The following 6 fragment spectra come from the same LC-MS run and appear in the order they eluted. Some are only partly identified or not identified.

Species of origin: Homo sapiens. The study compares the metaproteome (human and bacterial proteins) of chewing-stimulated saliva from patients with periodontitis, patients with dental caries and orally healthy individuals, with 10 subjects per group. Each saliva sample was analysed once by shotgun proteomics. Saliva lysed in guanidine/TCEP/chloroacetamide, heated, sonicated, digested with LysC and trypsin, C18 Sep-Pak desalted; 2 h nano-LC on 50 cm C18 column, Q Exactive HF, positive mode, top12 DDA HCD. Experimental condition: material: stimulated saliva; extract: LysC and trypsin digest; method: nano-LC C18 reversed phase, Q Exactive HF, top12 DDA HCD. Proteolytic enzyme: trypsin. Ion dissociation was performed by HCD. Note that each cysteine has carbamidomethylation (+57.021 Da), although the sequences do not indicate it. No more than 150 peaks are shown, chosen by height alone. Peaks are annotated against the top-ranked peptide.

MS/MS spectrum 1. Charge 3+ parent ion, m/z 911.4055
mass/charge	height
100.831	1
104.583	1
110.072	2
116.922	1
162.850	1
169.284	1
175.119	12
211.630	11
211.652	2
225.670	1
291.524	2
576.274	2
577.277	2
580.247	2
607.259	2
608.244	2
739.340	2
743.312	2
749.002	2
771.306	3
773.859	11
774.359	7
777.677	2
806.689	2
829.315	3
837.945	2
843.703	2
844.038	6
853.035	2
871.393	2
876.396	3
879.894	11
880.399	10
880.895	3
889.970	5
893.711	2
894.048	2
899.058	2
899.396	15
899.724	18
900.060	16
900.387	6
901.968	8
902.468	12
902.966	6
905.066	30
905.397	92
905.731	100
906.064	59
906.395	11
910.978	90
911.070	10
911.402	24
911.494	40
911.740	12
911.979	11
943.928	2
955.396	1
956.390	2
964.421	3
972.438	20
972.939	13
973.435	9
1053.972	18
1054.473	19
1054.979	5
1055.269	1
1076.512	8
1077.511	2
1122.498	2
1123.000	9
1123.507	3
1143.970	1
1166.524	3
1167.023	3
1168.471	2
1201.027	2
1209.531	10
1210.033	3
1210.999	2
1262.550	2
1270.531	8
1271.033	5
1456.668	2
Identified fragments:
y1: 175.119
y5: 576.274
y6: 739.340
y7: 876.396
y11: 1262.550
y13^2+: 773.859
y15^2+: 879.894
y16^2+: 943.928
y17^2+: 972.438
y18^2+: 1053.972
y19^2+: 1122.498
y21^2+: 1209.531
y21^3+: 806.689
y15-NH3^2+: 871.393
y21-NH3^2+: 1201.027
b6-H2O: 607.259
b6-NH3: 608.244
b7-NH3: 771.306
b9-H2O: 955.396
b9-NH3: 956.390
b11-NH3: 1168.471
b23-NH3^2+: 1270.531
precursor-H2O^3+: 905.066
precursor-NH3^3+: 905.397
precursor^3+: 911.070
H immonium: 110.072
y5 13C: 577.277
y13^2+ 13C: 774.359
y15^2+ 13C: 880.399
y15^2+ 13C2: 880.895
precursor-NH3^3+ 13C: 905.731
precursor-NH3^3+ 13C2: 906.064
precursor-NH3^3+ 13C3: 906.395
precursor^3+ 13C: 911.402
precursor^3+ 13C2: 911.740
y17^2+ 13C: 972.939
y17^2+ 13C2: 973.435
y18^2+ 13C: 1054.473
y18^2+ 13C2: 1054.979
y19^2+ 13C: 1123.000
y19^2+ 13C2: 1123.507
y21^2+ 13C: 1210.033
b23-NH3^2+ 13C: 1271.033
Possible sequences:
#1 QGQSSHYGQPDRQGQNSHYGQTDR selected as M+1 [0.90]
PTMs: none | Chemical formula: C110H163N41O42 | Theoretical neutral mass: 2730.1879 Da | From protein: Repetin (RPTN, Q6XPR3)

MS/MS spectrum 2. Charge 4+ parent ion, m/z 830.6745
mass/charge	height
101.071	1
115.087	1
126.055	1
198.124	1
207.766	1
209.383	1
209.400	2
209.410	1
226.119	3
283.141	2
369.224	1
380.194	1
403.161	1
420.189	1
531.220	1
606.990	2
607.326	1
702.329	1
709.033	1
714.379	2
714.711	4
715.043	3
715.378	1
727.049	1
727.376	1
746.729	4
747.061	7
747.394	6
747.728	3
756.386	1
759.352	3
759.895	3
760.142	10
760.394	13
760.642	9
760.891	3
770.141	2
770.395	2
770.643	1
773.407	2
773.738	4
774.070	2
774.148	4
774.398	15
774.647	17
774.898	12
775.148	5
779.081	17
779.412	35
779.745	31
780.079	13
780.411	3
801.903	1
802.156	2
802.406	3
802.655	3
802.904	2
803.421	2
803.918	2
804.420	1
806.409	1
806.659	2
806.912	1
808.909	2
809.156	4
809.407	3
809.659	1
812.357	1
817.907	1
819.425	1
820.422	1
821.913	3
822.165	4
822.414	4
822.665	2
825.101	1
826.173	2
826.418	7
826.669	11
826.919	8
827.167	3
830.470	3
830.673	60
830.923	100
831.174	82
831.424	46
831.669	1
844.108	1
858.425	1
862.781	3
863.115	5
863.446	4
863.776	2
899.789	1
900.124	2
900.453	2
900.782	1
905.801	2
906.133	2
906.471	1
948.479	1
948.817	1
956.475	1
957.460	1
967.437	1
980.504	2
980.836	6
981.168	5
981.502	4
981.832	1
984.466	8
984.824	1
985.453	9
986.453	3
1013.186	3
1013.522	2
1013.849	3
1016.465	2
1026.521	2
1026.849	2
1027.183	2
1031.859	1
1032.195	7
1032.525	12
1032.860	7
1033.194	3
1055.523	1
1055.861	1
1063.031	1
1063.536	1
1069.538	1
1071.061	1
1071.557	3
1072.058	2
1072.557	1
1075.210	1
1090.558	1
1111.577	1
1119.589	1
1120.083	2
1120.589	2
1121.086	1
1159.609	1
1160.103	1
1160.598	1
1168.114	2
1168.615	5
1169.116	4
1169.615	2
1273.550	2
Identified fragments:
y3: 369.224
y15^2+: 803.421
y17^3+: 606.990
y20^2+: 1071.557
y20^3+: 714.711
y21^2+: 1120.083
y21^3+: 747.061
y22^2+: 1168.615
y22^3+: 779.412
y23^3+: 825.101
y24^3+: 844.108
y25^3+: 863.115
y26^3+: 905.801
y27^3+: 948.479
y28^3+: 980.836
y29^3+: 1013.186
y29^4+: 760.142
y30^3+: 1032.195
y30^4+: 774.398
y31^4+: 806.409
b2: 226.119
b3: 283.141
b4: 380.194
b10: 984.466
y20-NH3^2+: 1063.031
y21-NH3^2+: 1111.577
b10-NH3: 967.437
a2: 198.124
a10: 956.475
precursor-H2O^4+: 826.173
precursor-NH3^4+: 826.418
precursor^4+: 830.673
Q immonium: 101.071
y17^3+ 13C: 607.326
y20^3+ 13C: 715.043
y20^3+ 13C2: 715.378
y21^3+ 13C: 747.394
y21^3+ 13C2: 747.728
y29^4+ 13C: 760.394
y29^4+ 13C2: 760.642
y29^4+ 13C3: 760.891
y30^4+ 13C: 774.647
y30^4+ 13C2: 774.898
y30^4+ 13C3: 775.148
y22^3+ 13C: 779.745
y22^3+ 13C2: 780.079
y22^3+ 13C3: 780.411
y15^2+ 13C: 803.918
y15^2+ 13C2: 804.420
y31^4+ 13C: 806.659
y31^4+ 13C2: 806.912
precursor-NH3^4+ 13C: 826.669
precursor-NH3^4+ 13C2: 826.919
precursor-NH3^4+ 13C3: 827.167
precursor^4+ 13C: 830.923
precursor^4+ 13C2: 831.174
precursor^4+ 13C3: 831.424
y25^3+ 13C: 863.446
y25^3+ 13C2: 863.776
y26^3+ 13C: 906.133
y26^3+ 13C2: 906.471
y27^3+ 13C: 948.817
y28^3+ 13C: 981.168
y28^3+ 13C2: 981.502
y28^3+ 13C3: 981.832
y29^3+ 13C: 1013.522
y29^3+ 13C2: 1013.849
y30^3+ 13C: 1032.525
y30^3+ 13C2: 1032.860
y30^3+ 13C3: 1033.194
y20-NH3^2+ 13C: 1063.536
y20^2+ 13C: 1072.058
y20^2+ 13C2: 1072.557
y21^2+ 13C: 1120.589
y21^2+ 13C2: 1121.086
y22^2+ 13C: 1169.116
y22^2+ 13C2: 1169.615
Possible sequences:
#1 PQGPPQQGGHPPPPQ(+0.98)GRPQGPPQQGGHPRPPR [0.70]
#2 PQGPPQQGGHPPPPQGRPQ(+0.98)GPPQQGGHPRPPR [0.05]
#3 PQGPPQQGGHPPPPQGRPQGPPQ(+0.98)QGGHPRPPR [0.05]
#4 PQGPPQQGGHPPPPQGRPQGPPQQ(+0.98)GGHPRPPR [0.05]
The peaks do not settle the modification site.
From protein: Salivary acidic proline-rich phosphoprotein 1/2 (PRH1, P02810)

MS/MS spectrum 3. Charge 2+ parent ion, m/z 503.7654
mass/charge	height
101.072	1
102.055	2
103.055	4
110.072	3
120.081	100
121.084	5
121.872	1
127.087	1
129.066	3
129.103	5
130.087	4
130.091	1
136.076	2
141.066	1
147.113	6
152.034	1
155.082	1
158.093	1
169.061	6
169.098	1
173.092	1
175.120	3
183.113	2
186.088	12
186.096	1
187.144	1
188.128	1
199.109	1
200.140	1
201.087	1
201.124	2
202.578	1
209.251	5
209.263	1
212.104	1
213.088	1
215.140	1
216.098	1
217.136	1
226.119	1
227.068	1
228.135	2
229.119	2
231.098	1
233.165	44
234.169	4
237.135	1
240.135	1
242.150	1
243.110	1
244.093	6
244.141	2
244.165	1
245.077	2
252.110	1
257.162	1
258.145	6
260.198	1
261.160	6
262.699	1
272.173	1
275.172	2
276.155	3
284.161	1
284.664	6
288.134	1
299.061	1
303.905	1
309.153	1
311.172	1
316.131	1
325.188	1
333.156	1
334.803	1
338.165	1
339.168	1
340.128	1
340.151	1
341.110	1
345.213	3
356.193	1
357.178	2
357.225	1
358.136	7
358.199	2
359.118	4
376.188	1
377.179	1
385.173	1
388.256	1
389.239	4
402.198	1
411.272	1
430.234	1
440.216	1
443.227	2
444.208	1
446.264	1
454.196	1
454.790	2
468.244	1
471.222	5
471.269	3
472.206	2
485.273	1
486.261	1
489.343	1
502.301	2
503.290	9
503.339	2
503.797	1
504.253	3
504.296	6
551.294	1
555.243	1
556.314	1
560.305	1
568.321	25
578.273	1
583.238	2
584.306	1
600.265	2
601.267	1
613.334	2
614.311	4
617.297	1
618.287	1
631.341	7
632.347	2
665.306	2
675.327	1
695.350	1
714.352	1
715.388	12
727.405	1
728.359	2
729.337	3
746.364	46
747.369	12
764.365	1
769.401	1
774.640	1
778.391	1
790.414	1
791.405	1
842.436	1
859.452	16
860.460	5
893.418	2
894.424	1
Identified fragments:
y1: 147.113
y2: 276.155
y3: 389.239
y5: 631.341
y6: 746.364
y7: 859.452
y7^2+: 430.234
b2: 261.160
b3: 376.188
b5: 618.287
y1-H2O: 129.103
y1-NH3: 130.087
y2-H2O: 258.145
y4-H2O: 485.273
y4-NH3: 486.261
y5-NH3: 614.311
y6-H2O: 728.359
y6-NH3: 729.337
b6-NH3: 714.352
a2: 233.165
internal NL-CO: 200.140
internal LD-CO: 201.124
internal DQ-CO: 216.098
internal NL: 228.135
internal LD: 229.119
internal QN: 243.110
internal DQ: 244.093
internal QNL: 356.193
internal LDQ: 357.178
internal DQN: 358.136
internal LDQN: 471.222
Q immonium: 101.072
F immonium: 120.081
F immonium 13C: 121.084
a2 13C: 234.169
y5 13C: 632.347
y6 13C: 747.369
y7 13C: 860.460
Possible sequences:
#1 FLDQNLQ(+0.98)K [0.45]
#2 FLDQ(+0.98)NLQK [0.30]
#3 FLDQN(+0.98)LQK [0.20]
The peaks do not settle the modification site.
From protein: Desmoplakin (DSP, P15924)

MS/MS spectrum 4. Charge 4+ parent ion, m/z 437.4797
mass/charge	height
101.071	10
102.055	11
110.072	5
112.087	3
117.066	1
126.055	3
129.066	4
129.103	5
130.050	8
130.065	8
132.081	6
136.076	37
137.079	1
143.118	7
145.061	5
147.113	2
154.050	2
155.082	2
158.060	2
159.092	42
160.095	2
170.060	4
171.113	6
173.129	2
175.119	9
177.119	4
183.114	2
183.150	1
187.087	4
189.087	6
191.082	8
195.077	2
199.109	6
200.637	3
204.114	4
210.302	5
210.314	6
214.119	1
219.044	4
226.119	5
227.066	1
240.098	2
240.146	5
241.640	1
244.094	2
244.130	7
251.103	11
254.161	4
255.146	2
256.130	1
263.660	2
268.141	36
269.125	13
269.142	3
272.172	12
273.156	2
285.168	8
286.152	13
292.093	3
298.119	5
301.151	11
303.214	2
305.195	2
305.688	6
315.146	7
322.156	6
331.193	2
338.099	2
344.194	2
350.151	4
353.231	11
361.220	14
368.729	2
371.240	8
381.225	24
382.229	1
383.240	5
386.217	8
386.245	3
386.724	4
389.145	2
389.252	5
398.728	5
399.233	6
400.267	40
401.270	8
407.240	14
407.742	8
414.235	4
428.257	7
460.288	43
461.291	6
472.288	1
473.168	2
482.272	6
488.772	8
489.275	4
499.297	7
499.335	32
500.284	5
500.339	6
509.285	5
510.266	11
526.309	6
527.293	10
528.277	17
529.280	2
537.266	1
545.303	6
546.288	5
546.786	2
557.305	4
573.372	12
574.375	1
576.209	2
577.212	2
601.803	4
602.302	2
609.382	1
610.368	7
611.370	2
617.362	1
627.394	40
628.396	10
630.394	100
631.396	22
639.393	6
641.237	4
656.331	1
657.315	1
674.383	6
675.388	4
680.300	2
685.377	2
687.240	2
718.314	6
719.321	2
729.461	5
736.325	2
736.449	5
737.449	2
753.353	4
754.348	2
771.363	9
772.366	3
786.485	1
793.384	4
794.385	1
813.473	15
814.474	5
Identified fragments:
y1: 147.113
y2: 303.214
y3: 400.267
y3^2+: 200.637
y4: 499.335
y5: 627.394
y6: 813.473
y6^2+: 407.240
y7^2+: 488.772
y8^2+: 546.288
b2: 286.152
b3: 399.233
b4: 528.277
b5: 656.331
b6: 771.363
y1-H2O: 129.103
y3-NH3: 383.240
y5-NH3: 610.368
y5-NH3^2+: 305.688
y6-NH3^2+: 398.728
y9-NH3^2+: 601.803
b2-H2O: 268.141
b2-NH3: 269.125
b3-H2O: 381.225
b4-H2O: 510.266
b4-NH3^2+: 256.130
b6-H2O: 753.353
a1: 102.055
a3: 371.240
a4: 500.284
internal QD: 244.094
internal PR: 254.161
internal WQ: 315.146
internal YW-CO: 322.156
internal YW: 350.151
internal VPR: 353.231
internal RIEQ: 527.293
Q immonium: 101.071
R-NH3 immonium: 112.087
Y immonium: 136.076
W immonium: 159.092
Y immonium 13C: 137.079
W immonium 13C: 160.095
b2-H2O 13C: 269.142
b3-H2O 13C: 382.229
y3 13C: 401.270
y6^2+ 13C: 407.742
y7^2+ 13C: 489.275
y4 13C: 500.339
b4 13C: 529.280
y8^2+ 13C: 546.786
y9-NH3^2+ 13C: 602.302
y5-NH3 13C: 611.370
y5 13C: 628.396
b6 13C: 772.366
y6 13C: 814.474
Possible sequences:
#1 ERIEQDYWQVPRK [0.99]
PTMs: none | Chemical formula: C78H119N23O23 | Theoretical neutral mass: 1745.8849 Da | Error: +2.7 ppm | From protein: Guanylate-binding protein 6 (GBP6, Q6ZN66)

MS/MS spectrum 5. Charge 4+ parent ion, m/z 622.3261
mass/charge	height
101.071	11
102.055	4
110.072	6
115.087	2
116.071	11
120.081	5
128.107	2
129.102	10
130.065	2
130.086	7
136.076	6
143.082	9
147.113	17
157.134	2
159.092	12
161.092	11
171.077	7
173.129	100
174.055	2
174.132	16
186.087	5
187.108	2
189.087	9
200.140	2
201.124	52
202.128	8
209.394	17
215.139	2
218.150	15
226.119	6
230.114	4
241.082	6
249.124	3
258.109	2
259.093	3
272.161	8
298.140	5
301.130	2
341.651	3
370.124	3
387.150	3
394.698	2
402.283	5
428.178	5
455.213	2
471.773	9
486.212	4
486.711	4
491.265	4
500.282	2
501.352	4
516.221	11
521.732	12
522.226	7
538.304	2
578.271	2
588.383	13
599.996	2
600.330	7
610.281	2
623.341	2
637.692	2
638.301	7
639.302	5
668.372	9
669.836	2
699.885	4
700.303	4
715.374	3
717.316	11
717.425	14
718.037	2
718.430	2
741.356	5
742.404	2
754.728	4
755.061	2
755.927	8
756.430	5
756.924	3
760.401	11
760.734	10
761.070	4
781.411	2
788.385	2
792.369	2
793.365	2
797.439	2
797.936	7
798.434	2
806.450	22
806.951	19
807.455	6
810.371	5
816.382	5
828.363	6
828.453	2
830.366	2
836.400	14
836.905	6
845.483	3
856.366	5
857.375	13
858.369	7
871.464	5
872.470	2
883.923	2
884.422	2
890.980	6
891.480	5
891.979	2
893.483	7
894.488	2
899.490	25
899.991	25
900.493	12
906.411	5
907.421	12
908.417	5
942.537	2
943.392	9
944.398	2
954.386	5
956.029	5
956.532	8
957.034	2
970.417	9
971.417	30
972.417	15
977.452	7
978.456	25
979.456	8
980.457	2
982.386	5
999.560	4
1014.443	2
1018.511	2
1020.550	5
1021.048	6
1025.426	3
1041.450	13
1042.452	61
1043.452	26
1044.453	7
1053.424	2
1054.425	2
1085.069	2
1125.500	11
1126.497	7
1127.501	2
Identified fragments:
y1: 147.113
y3: 402.283
y4: 501.352
y5: 588.383
y6: 717.425
y7: 845.483
y8: 942.537
y8^2+: 471.773
y9: 999.560
y9^2+: 500.282
y13^2+: 755.927
y14^2+: 806.450
y15^2+: 899.490
y15^3+: 599.996
y16^2+: 956.029
y16^3+: 637.692
y17^2+: 1020.550
y18^2+: 1085.069
b2: 189.087
y1-H2O: 129.102
y1-NH3: 130.086
y7-NH3: 828.453
y14-H2O^2+: 797.439
y14-NH3^2+: 797.936
y15-NH3^2+: 890.980
b2-H2O: 171.077
b4-H2O: 428.178
b7-NH3: 857.375
a2: 161.092
internal QEE: 387.150
Q immonium: 101.071
E immonium: 102.055
W immonium: 159.092
y15^3+ 13C: 600.330
y6 13C: 718.430
y13^2+ 13C: 756.430
y14-NH3^2+ 13C: 798.434
y14^2+ 13C: 806.951
y14^2+ 13C2: 807.455
y15-NH3^2+ 13C: 891.480
y15-NH3^2+ 13C2: 891.979
y15^2+ 13C: 899.991
y15^2+ 13C2: 900.493
y16^2+ 13C: 956.532
y16^2+ 13C2: 957.034
y17^2+ 13C: 1021.048
Possible sequences:
#1 STQEEIWTLRNQGPQESVVRK selected as M+1 [0.90]
PTMs: none | Chemical formula: C106H173N33O36 | Theoretical neutral mass: 2484.2721 Da | From protein: Periplakin (PPL, O60437)

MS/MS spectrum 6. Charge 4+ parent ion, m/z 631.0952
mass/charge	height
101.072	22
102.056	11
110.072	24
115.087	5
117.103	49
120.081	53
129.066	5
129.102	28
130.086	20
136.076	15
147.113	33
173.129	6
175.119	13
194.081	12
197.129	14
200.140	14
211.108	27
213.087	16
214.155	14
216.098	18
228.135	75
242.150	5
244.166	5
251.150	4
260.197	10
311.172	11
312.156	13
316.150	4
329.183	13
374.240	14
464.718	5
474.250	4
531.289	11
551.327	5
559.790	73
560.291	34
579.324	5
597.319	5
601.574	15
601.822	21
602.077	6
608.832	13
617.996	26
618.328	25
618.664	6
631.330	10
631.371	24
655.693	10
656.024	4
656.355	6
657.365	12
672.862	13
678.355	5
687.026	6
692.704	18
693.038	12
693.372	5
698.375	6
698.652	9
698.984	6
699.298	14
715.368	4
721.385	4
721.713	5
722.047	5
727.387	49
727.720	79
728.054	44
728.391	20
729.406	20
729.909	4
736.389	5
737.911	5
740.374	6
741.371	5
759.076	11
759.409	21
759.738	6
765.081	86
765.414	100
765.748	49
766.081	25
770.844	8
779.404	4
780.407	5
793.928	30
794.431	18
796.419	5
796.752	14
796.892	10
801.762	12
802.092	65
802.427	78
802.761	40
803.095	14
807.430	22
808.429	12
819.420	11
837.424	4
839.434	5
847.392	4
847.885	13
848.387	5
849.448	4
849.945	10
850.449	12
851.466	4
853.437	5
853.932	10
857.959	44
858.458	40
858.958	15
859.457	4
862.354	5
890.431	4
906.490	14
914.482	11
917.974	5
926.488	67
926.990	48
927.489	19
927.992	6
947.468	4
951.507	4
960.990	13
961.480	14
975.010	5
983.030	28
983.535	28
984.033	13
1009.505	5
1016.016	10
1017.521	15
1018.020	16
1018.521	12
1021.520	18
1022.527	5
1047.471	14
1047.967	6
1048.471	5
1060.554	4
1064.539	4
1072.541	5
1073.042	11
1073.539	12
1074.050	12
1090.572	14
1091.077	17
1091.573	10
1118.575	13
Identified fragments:
y1: 147.113
y2: 260.197
y3: 374.240
y7: 819.420
y9: 1060.554
y10^2+: 608.832
y11^2+: 672.862
y12^2+: 729.406
y13^2+: 793.928
y14^2+: 857.959
y15^2+: 926.488
y15^3+: 617.996
y16^2+: 983.030
y16^3+: 655.693
y17^3+: 698.375
y18^2+: 1090.572
y18^3+: 727.387
y19^3+: 765.081
b2: 228.135
b14^2+: 851.466
y1-H2O: 129.102
y1-NH3: 130.086
y6-NH3: 715.368
y14-NH3^2+: 849.448
y15-NH3^2+: 917.974
b2-NH3: 211.108
a2: 200.140
internal QIS-H2O: 311.172
internal QIS: 329.183
Q immonium: 101.072
E immonium: 102.056
H immonium: 110.072
y15^3+ 13C: 618.328
y15^3+ 13C2: 618.664
y16^3+ 13C: 656.024
y16^3+ 13C2: 656.355
y18^3+ 13C: 727.720
y18^3+ 13C2: 728.054
y18^3+ 13C3: 728.391
y12^2+ 13C: 729.909
y19^3+ 13C: 765.414
y19^3+ 13C2: 765.748
y19^3+ 13C3: 766.081
y13^2+ 13C: 794.431
y14-NH3^2+ 13C: 849.945
y14-NH3^2+ 13C2: 850.449
y14^2+ 13C: 858.458
y14^2+ 13C2: 858.958
y14^2+ 13C3: 859.457
y15^2+ 13C: 926.990
y15^2+ 13C2: 927.489
y15^2+ 13C3: 927.992
y16^2+ 13C: 983.535
y16^2+ 13C2: 984.033
y18^2+ 13C: 1091.077
y18^2+ 13C2: 1091.573
Possible sequences:
#1 VQISQLHQEIQRLQSQTENLK selected as M+1 [0.90]
PTMs: none | Chemical formula: C107H182N34O36 | Theoretical neutral mass: 2519.3456 Da | From protein: Keratin, type II cytoskeletal 78 (KRT78, Q8N1N4)